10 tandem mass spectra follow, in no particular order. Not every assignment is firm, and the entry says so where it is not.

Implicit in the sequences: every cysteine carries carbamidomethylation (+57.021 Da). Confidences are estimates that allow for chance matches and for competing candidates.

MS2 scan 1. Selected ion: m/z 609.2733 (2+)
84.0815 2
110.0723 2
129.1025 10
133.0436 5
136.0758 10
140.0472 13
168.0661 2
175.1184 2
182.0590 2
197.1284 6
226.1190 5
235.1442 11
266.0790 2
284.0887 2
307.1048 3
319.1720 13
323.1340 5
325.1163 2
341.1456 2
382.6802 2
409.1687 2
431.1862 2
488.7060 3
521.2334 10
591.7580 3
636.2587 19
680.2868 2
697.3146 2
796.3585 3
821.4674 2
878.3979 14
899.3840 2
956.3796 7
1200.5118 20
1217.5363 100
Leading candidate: [-17.0265]-QIDNKDSDGSR
Estimated confidence: 0.99
Ions assigned:
84.0815 2 K-NH3 immonium
110.0723 2 ?
129.1025 10 ?
133.0436 5 ?
136.0758 10 ?
140.0472 13 ?
168.0661 2 ?
175.1184 2 y1
182.0590 2 ?
197.1284 6 a2
226.1190 5 ?
235.1442 11 ?
266.0790 2 ?
284.0887 2 ?
307.1048 3 ?
319.1720 13 y3
323.1340 5 ?
325.1163 2 ?
341.1456 2 ?
382.6802 2 y7++
409.1687 2 ?
431.1862 2 y8-NH3++
488.7060 3 y9-NH3++
521.2334 10 y5
591.7580 3 ?
636.2587 19 y6
680.2868 2 b6-NH3
697.3146 2 b6
796.3585 3 ?
821.4674 2 ?
878.3979 14 y8
899.3840 2 b8
956.3796 7 ?
1200.5118 20 ?
1217.5363 100 parent

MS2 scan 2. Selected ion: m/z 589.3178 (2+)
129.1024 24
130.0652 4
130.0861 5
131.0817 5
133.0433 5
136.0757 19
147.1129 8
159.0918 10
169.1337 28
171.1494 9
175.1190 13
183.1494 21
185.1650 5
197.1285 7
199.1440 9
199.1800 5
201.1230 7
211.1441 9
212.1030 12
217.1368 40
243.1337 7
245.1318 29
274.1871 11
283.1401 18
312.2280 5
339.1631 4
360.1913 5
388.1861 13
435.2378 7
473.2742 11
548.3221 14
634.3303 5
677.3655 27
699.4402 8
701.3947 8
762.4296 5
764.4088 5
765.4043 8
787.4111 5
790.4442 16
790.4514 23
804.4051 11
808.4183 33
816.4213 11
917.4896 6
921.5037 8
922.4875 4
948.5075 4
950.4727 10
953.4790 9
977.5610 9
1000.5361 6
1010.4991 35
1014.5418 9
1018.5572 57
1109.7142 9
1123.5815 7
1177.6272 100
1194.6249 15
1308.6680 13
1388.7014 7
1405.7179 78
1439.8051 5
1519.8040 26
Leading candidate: [-17.0265]-QYILEICKK
Estimated confidence: 0.90
Ions assigned:
129.1024 24 y1-H2O
130.0652 4 ?
130.0861 5 y1-NH3
131.0817 5 ?
133.0433 5 C(cam) immonium
136.0757 19 Y immonium
147.1129 8 y1
159.0918 10 ?
169.1337 28 ?
171.1494 9 ?
175.1190 13 ?
183.1494 21 ?
185.1650 5 ?
197.1285 7 ?
199.1440 9 ?
199.1800 5 ?
201.1230 7 ?
211.1441 9 ?
212.1030 12 ?
217.1368 40 ?
243.1337 7 ?
245.1318 29 ?
274.1871 11 ?
283.1401 18 ?
312.2280 5 ?
339.1631 4 ?
360.1913 5 a3
388.1861 13 b3
435.2378 7 y3
473.2742 11 ?
548.3221 14 y4
634.3303 5 ?
677.3655 27 y5
699.4402 8 ?
701.3947 8 ?
762.4296 5 ?
764.4088 5 ?
765.4043 8 ?
787.4111 5 ?
790.4442 16 ?
790.4514 23 y6
804.4051 11 ?
808.4183 33 ?
816.4213 11 ?
917.4896 6 ?
921.5037 8 ?
922.4875 4 ?
948.5075 4 ?
950.4727 10 ?
953.4790 9 ?
977.5610 9 ?
1000.5361 6 ?
1010.4991 35 ?
1014.5418 9 ?
1018.5572 57 ?
1109.7142 9 ?
1123.5815 7 ?
1177.6272 100 parent
1194.6249 15 ?
1308.6680 13 ?
1388.7014 7 ?
1405.7179 78 ?
1439.8051 5 ?
1519.8040 26 ?

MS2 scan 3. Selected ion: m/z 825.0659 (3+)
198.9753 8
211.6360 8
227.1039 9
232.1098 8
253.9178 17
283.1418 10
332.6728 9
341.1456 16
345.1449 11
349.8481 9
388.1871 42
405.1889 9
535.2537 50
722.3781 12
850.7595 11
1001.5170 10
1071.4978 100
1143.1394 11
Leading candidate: [-17.0265]-QIYFVLSDPENIGMYTMELAR
Estimated confidence: 0.60
Alternative assignments: anything else (0.40)
Ions assigned:
198.9753 8 ?
211.6360 8 ?
227.1039 9 int. PE
232.1098 8 ?
253.9178 17 ?
283.1418 10 ?
332.6728 9 ?
341.1456 16 int. PEN
345.1449 11 ?
349.8481 9 ?
388.1871 42 b3
405.1889 9 ?
535.2537 50 b4
722.3781 12 ?
850.7595 11 ?
1001.5170 10 ?
1071.4978 100 y9
1143.1394 11 ?

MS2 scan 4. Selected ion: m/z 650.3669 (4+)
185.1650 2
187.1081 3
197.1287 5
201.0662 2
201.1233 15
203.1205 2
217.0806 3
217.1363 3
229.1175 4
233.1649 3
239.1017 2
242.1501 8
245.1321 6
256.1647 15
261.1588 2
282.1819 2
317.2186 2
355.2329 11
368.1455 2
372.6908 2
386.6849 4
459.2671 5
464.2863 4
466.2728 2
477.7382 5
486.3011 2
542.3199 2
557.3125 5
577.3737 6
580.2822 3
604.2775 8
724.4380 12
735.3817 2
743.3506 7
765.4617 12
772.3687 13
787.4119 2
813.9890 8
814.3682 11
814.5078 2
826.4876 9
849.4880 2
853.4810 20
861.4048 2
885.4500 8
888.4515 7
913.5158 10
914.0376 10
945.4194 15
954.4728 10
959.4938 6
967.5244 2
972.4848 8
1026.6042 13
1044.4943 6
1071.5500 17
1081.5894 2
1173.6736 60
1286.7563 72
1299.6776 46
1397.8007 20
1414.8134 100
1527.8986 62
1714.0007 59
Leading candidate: SKDLCPAISVLQLFLSSPRPTLR
Estimated confidence: 0.99
Ions assigned:
185.1650 2 ?
187.1081 3 int. SV
197.1287 5 ?
201.0662 2 ?
201.1233 15 int. IS
203.1205 2 ?
217.0806 3 ?
217.1363 3 ?
229.1175 4 int. DL
233.1649 3 int. LF-CO
239.1017 2 ?
242.1501 8 int. LQ
245.1321 6 ?
256.1647 15 ?
261.1588 2 int. LF
282.1819 2 int. PAI
317.2186 2 ?
355.2329 11 int. LQL
368.1455 2 ?
372.6908 2 ?
386.6849 4 b7++
459.2671 5 ?
464.2863 4 ?
466.2728 2 ?
477.7382 5 b9-H2O++
486.3011 2 y4
542.3199 2 ?
557.3125 5 ?
577.3737 6 ?
580.2822 3 ?
604.2775 8 b5
724.4380 12 ?
735.3817 2 ?
743.3506 7 ?
765.4617 12 ?
772.3687 13 b7
787.4119 2 ?
813.9890 8 y14++
814.3682 11 ?
814.5078 2 ?
826.4876 9 y7
849.4880 2 ?
853.4810 20 ?
861.4048 2 ?
885.4500 8 b8
888.4515 7 ?
913.5158 10 y8
914.0376 10 y16++
945.4194 15 ?
954.4728 10 b9-H2O
959.4938 6 ?
967.5244 2 ?
972.4848 8 b9
1026.6042 13 y9
1044.4943 6 ?
1071.5500 17 b10
1081.5894 2 ?
1173.6736 60 y10
1286.7563 72 y11
1299.6776 46 ?
1397.8007 20 y12-NH3
1414.8134 100 y12
1527.8986 62 y13
1714.0007 59 y15

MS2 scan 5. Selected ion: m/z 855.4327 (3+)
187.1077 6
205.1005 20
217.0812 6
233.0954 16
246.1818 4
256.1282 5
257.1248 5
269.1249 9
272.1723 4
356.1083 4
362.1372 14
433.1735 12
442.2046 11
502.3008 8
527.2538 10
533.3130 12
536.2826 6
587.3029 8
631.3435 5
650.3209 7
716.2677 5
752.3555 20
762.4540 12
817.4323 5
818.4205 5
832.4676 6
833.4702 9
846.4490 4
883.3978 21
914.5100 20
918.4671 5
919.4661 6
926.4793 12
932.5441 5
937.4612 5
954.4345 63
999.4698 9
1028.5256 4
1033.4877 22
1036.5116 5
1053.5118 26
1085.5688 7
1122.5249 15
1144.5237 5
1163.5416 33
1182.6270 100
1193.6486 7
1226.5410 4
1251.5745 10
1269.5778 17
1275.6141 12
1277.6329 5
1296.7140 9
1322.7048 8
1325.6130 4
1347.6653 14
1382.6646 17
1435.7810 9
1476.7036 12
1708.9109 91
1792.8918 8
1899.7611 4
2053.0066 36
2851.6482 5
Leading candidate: HGLEVSEMAVSELPGNPNAVWTVK
Estimated confidence: 0.90
Ions assigned:
187.1077 6 int. VS
205.1005 20 ?
217.0812 6 int. SE
233.0954 16 ?
246.1818 4 y2
256.1282 5 ?
257.1248 5 ?
269.1249 9 int. PGN
272.1723 4 ?
356.1083 4 ?
362.1372 14 ?
433.1735 12 ?
442.2046 11 b8++
502.3008 8 ?
527.2538 10 b10++
533.3130 12 y4
536.2826 6 b5
587.3029 8 ?
631.3435 5 ?
650.3209 7 ?
716.2677 5 ?
752.3555 20 b7
762.4540 12 ?
817.4323 5 ?
818.4205 5 ?
832.4676 6 ?
833.4702 9 ?
846.4490 4 ?
883.3978 21 b8
914.5100 20 y8
918.4671 5 ?
919.4661 6 ?
926.4793 12 ?
932.5441 5 ?
937.4612 5 ?
954.4345 63 b9
999.4698 9 ?
1028.5256 4 ?
1033.4877 22 ?
1036.5116 5 ?
1053.5118 26 b10
1085.5688 7 y10
1122.5249 15 b11-H2O
1144.5237 5 ?
1163.5416 33 ?
1182.6270 100 y11
1193.6486 7 ?
1226.5410 4 ?
1251.5745 10 b12-H2O
1269.5778 17 b12
1275.6141 12 ?
1277.6329 5 ?
1296.7140 9 ?
1322.7048 8 ?
1325.6130 4 ?
1347.6653 14 ?
1382.6646 17 b13
1435.7810 9 ?
1476.7036 12 ?
1708.9109 91 ?
1792.8918 8 ?
1899.7611 4 ?
2053.0066 36 ?
2851.6482 5 ?

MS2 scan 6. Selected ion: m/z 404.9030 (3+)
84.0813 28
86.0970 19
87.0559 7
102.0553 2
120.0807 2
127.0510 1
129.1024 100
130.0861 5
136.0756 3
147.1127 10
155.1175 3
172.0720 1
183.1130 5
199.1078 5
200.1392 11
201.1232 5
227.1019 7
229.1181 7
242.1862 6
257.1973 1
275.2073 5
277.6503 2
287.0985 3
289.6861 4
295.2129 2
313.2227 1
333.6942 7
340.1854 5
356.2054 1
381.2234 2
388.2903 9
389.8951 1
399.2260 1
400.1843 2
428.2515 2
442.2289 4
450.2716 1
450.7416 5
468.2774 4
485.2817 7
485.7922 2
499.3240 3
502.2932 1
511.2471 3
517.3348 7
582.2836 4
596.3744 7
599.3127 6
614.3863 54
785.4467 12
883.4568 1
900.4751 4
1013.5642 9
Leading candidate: AKLDGNPELKK
Estimated confidence: 0.99
Ions assigned:
84.0813 28 K-NH3 immonium
86.0970 19 L/I immonium
87.0559 7 N immonium
102.0553 2 E immonium
120.0807 2 ?
127.0510 1 ?
129.1024 100 y1-H2O
130.0861 5 y1-NH3
136.0756 3 ?
147.1127 10 y1
155.1175 3 ?
172.0720 1 int. GN
183.1130 5 b2-NH3
199.1078 5 int. PE-CO
200.1392 11 b2
201.1232 5 int. LD-CO
227.1019 7 int. PE
229.1181 7 int. LD
242.1862 6 int. KL
257.1973 1 y2-H2O
275.2073 5 y2
277.6503 2 ?
287.0985 3 int. DGN
289.6861 4 ?
295.2129 2 b3-H2O
313.2227 1 b3
333.6942 7 ?
340.1854 5 int. PEL
356.2054 1 y6-NH3++
381.2234 2 y10+++
388.2903 9 y3
389.8951 1 ?
399.2260 1 parent-NH3+++
400.1843 2 int. LDGN
428.2515 2 b4
442.2289 4 y8-NH3++
450.2716 1 ?
450.7416 5 y8++
468.2774 4 int. PELK
485.2817 7 ?
485.7922 2 ?
499.3240 3 y4-H2O
502.2932 1 ?
511.2471 3 ?
517.3348 7 y4
582.2836 4 b6-NH3
596.3744 7 y5-H2O
599.3127 6 b6
614.3863 54 y5
785.4467 12 y7
883.4568 1 y8-NH3
900.4751 4 y8
1013.5642 9 y9

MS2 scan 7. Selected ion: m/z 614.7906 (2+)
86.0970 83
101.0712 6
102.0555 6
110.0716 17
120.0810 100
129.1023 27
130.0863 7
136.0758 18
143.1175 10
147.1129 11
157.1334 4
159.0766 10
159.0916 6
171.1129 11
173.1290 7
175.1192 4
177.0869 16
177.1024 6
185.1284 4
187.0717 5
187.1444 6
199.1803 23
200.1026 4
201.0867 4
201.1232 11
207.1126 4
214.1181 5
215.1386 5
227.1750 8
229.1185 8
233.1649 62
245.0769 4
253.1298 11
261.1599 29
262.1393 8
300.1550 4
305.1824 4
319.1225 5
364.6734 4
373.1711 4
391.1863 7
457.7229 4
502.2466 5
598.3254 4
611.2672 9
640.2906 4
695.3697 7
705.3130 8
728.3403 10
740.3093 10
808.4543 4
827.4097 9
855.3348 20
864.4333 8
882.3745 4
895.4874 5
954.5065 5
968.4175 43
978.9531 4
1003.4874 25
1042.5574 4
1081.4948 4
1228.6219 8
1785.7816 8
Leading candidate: FLLDEGYEDK
Estimated confidence: 0.99
Ions assigned:
86.0970 83 L/I immonium
101.0712 6 ?
102.0555 6 E immonium
110.0716 17 ?
120.0810 100 F immonium
129.1023 27 y1-H2O
130.0863 7 y1-NH3
136.0758 18 Y immonium
143.1175 10 ?
147.1129 11 y1
157.1334 4 ?
159.0766 10 int. EG-CO
159.0916 6 ?
171.1129 11 ?
173.1290 7 ?
175.1192 4 ?
177.0869 16 ?
177.1024 6 ?
185.1284 4 ?
187.0717 5 int. EG
187.1444 6 ?
199.1803 23 int. LL-CO
200.1026 4 ?
201.0867 4 ?
201.1232 11 int. LD-CO
207.1126 4 ?
214.1181 5 ?
215.1386 5 ?
227.1750 8 int. LL
229.1185 8 int. LD
233.1649 62 a2
245.0769 4 int. DE
253.1298 11 ?
261.1599 29 b2
262.1393 8 y2
300.1550 4 ?
305.1824 4 ?
319.1225 5 ?
364.6734 4 ?
373.1711 4 y3-H2O
391.1863 7 y3
457.7229 4 ?
502.2466 5 ?
598.3254 4 ?
611.2672 9 y5
640.2906 4 ?
695.3697 7 ?
705.3130 8 ?
728.3403 10 ?
740.3093 10 y6
808.4543 4 ?
827.4097 9 ?
855.3348 20 y7
864.4333 8 ?
882.3745 4 ?
895.4874 5 ?
954.5065 5 ?
968.4175 43 y8
978.9531 4 ?
1003.4874 25 ?
1042.5574 4 ?
1081.4948 4 y9
1228.6219 8 ?
1785.7816 8 ?

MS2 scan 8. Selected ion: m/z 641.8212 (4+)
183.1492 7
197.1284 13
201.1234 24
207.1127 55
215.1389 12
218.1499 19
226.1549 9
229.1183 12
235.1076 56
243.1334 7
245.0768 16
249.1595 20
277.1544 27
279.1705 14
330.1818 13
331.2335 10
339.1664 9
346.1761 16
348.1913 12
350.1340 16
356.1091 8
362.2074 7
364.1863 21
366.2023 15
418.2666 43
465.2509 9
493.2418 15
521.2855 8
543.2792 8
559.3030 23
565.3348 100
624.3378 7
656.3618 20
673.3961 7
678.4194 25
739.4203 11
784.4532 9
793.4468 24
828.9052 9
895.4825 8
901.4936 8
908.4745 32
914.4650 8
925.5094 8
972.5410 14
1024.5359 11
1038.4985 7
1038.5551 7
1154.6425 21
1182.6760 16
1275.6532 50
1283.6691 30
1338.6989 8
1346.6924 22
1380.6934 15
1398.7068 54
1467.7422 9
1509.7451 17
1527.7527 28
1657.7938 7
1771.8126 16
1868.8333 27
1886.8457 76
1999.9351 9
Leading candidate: KPSETLKEQLEDEEDDLFSLAK
Estimated confidence: 0.99
Ions assigned:
183.1492 7 ?
197.1284 13 int. TL-H2O
201.1234 24 y2-NH3
207.1127 55 int. FS-CO
215.1389 12 int. TL
218.1499 19 y2
226.1549 9 b2
229.1183 12 int. DL
235.1076 56 int. FS
243.1334 7 int. LE
245.0768 16 int. ED
249.1595 20 ?
277.1544 27 ?
279.1705 14 ?
330.1818 13 int. LFS-H2O
331.2335 10 y3
339.1664 9 ?
346.1761 16 ?
348.1913 12 int. LFS
350.1340 16 ?
356.1091 8 ?
362.2074 7 ?
364.1863 21 ?
366.2023 15 ?
418.2666 43 y4
465.2509 9 ?
493.2418 15 ?
521.2855 8 b9++
543.2792 8 b5
559.3030 23 ?
565.3348 100 y5
624.3378 7 ?
656.3618 20 b6
673.3961 7 ?
678.4194 25 y6
739.4203 11 ?
784.4532 9 b7
793.4468 24 y7
828.9052 9 b14++
895.4825 8 b8-H2O
901.4936 8 ?
908.4745 32 y8
914.4650 8 ?
925.5094 8 ?
972.5410 14 ?
1024.5359 11 b9-NH3
1038.4985 7 ?
1038.5551 7 ?
1154.6425 21 b10
1182.6760 16 ?
1275.6532 50 ?
1283.6691 30 ?
1338.6989 8 ?
1346.6924 22 ?
1380.6934 15 b12-H2O
1398.7068 54 b12
1467.7422 9 ?
1509.7451 17 b13-H2O
1527.7527 28 b13
1657.7938 7 ?
1771.8126 16 b15
1868.8333 27 b16-H2O
1886.8457 76 b16
1999.9351 9 b17

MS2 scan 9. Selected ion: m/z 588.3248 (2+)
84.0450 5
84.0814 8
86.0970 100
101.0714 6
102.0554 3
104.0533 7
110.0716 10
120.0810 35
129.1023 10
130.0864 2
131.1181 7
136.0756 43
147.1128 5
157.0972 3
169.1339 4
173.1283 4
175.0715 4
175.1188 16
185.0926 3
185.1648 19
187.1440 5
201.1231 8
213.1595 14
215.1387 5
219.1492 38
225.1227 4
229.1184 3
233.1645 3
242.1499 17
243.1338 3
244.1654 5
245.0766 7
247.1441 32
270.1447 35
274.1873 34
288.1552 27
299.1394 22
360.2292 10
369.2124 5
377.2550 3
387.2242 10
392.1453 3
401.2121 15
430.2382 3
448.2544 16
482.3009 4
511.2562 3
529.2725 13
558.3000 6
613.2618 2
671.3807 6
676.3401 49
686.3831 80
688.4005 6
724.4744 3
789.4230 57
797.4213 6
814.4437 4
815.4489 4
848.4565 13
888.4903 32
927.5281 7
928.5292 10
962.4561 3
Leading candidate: SSIVLFQPER
Estimated confidence: 0.99
Ions assigned:
84.0450 5 E-H2O immonium
84.0814 8 ?
86.0970 100 L/I immonium
101.0714 6 Q immonium
102.0554 3 E immonium
104.0533 7 ?
110.0716 10 ?
120.0810 35 F immonium
129.1023 10 ?
130.0864 2 ?
131.1181 7 ?
136.0756 43 ?
147.1128 5 ?
157.0972 3 ?
169.1339 4 ?
173.1283 4 int. SI-CO
175.0715 4 b2
175.1188 16 y1
185.0926 3 ?
185.1648 19 int. IV-CO
187.1440 5 ?
201.1231 8 int. SI
213.1595 14 int. IV
215.1387 5 ?
219.1492 38 ?
225.1227 4 ?
229.1184 3 ?
233.1645 3 ?
242.1499 17 ?
243.1338 3 ?
244.1654 5 ?
245.0766 7 ?
247.1441 32 ?
270.1447 35 b3-H2O
274.1873 34 ?
288.1552 27 b3
299.1394 22 ?
360.2292 10 int. VLF
369.2124 5 b4-H2O
377.2550 3 ?
387.2242 10 b4
392.1453 3 ?
401.2121 15 y3
430.2382 3 ?
448.2544 16 ?
482.3009 4 b5-H2O
511.2562 3 y4-H2O
529.2725 13 y4
558.3000 6 ?
613.2618 2 ?
671.3807 6 ?
676.3401 49 y5
686.3831 80 ?
688.4005 6 ?
724.4744 3 ?
789.4230 57 y6
797.4213 6 ?
814.4437 4 ?
815.4489 4 ?
848.4565 13 ?
888.4903 32 y7
927.5281 7 ?
928.5292 10 ?
962.4561 3 ?

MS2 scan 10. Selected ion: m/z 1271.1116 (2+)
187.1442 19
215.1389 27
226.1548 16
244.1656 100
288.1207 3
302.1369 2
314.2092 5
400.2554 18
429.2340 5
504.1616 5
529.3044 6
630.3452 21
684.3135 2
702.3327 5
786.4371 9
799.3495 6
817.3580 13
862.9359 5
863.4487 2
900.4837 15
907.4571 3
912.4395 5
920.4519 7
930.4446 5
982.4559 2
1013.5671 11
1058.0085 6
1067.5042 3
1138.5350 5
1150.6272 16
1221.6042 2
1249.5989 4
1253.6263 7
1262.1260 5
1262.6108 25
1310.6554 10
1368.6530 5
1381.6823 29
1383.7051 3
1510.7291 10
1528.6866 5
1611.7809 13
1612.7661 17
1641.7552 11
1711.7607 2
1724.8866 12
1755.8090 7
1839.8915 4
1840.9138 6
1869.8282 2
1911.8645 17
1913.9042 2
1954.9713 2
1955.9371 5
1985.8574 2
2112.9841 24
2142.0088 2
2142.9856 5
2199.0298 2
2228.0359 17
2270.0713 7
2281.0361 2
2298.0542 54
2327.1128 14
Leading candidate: TLVDSADDLTEACHLNGVTEGVPK
Estimated confidence: 0.99
Ions assigned:
187.1442 19 a2
215.1389 27 b2
226.1548 16 y2-H2O
244.1656 100 y2
288.1207 3 int. TEG
302.1369 2 int. VDS
314.2092 5 b3
400.2554 18 y4
429.2340 5 b4
504.1616 5 ?
529.3044 6 y5
630.3452 21 y6
684.3135 2 b7-H2O
702.3327 5 b7
786.4371 9 y8
799.3495 6 b8-H2O
817.3580 13 b8
862.9359 5 y16++
863.4487 2 ?
900.4837 15 y9
907.4571 3 ?
912.4395 5 b9-H2O
920.4519 7 y17++
930.4446 5 b9
982.4559 2 ?
1013.5671 11 y10
1058.0085 6 ?
1067.5042 3 ?
1138.5350 5 ?
1150.6272 16 y11
1221.6042 2 ?
1249.5989 4 ?
1253.6263 7 ?
1262.1260 5 parent-H2O++
1262.6108 25 parent-NH3++
1310.6554 10 y12
1368.6530 5 ?
1381.6823 29 y13
1383.7051 3 ?
1510.7291 10 y14
1528.6866 5 b14
1611.7809 13 y15
1612.7661 17 ?
1641.7552 11 b15
1711.7607 2 ?
1724.8866 12 y16
1755.8090 7 b16
1839.8915 4 y17
1840.9138 6 ?
1869.8282 2 ?
1911.8645 17 b18
1913.9042 2 ?
1954.9713 2 ?
1955.9371 5 ?
1985.8574 2 ?
2112.9841 24 y20
2142.0088 2 ?
2142.9856 5 ?
2199.0298 2 b21
2228.0359 17 y21
2270.0713 7 a22
2281.0361 2 b22-NH3
2298.0542 54 b22
2327.1128 14 y22

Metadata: organism=Nematostella vectensis. Proteolysis: trypsin. The measurements were made on Q Exactive. Fragment m/z values are singly charged equivalents where a charge could be assigned, and as recorded otherwise.